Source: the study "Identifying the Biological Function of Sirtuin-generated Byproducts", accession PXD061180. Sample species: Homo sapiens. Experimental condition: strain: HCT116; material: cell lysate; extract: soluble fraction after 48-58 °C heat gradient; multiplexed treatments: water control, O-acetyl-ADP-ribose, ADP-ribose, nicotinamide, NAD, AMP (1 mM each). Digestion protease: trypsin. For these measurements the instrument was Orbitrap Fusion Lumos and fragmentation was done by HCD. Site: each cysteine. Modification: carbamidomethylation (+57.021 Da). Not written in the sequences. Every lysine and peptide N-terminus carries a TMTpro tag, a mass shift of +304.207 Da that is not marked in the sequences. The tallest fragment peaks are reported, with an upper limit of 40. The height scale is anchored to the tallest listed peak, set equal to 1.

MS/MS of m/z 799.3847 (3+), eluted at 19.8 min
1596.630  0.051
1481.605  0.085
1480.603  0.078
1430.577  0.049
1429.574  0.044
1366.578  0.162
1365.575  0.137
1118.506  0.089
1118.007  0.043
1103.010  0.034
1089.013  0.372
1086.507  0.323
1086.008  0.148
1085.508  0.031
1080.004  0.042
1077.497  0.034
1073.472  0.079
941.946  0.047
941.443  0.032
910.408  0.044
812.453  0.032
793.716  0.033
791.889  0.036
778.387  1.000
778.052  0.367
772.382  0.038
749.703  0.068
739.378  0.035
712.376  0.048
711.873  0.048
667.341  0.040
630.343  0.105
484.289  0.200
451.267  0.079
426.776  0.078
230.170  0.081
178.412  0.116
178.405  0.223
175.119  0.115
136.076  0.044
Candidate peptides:
1) KDDYEYCM[+15.9949]SEYLR | 99%
Intensity explained: 62%
Bonds covered: 8 of 12
Taxon: Homo sapiens
Residues the ladder does not order: K1-D2, Y4-E5, S9-E10, Y11-L12
Peaks accounted for: 175.119 (y1), 451.267 (y3), 667.341 (y5), 1429.574 (y10), 426.776 (b2 2+), 484.289 (b3 2+), 630.343 (b5 2+), 711.873 (b6 2+), 791.889 (b7 2+), 910.408 (y7-CH4SO), 1073.472 (y8-CH4SO), 1365.575 (y10-CH4SO), 1480.603 (y11-CH4SO), 1103.010 (b12-NH3 2+), 778.052 (parent-CH4SO 3+), 793.716 (parent-NH3 3+), 136.076 (imm Y), 712.376 (b6 2+ isotope), 778.387 (parent-CH4SO 3+ isotope), 1366.578 (y10-CH4SO isotope), 1430.577 (y10 isotope), 1481.605 (y11-CH4SO isotope)